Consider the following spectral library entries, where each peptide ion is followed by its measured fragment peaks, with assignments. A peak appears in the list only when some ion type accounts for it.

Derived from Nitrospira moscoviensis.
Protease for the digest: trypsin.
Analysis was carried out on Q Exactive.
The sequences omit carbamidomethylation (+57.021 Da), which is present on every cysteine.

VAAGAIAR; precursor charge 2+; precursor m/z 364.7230
72.081 100 immonium V
86.097 24 immonium L/I
112.087 2 immonium R-NH3
115.087 5 internal AA-CO
143.081 3 internal AA
143.117 40 a2
158.091 3 y1-NH3
171.112 29 b2
175.118 14 y1
185.127 3 internal AI
200.103 5 internal AAG
229.129 6 y2-NH3
359.238 3 y3
430.278 4 y4
487.299 18 y5
558.333 28 y6
629.371 11 y7
ID confidence: 99%

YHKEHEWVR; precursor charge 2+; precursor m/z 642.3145
110.071 53 immonium H
175.119 38 y1
273.133 28 a2
301.128 100 b2
560.780 24 y8²⁺
726.369 65 y5
855.401 36 y6
983.498 91 y7
ID confidence: 99%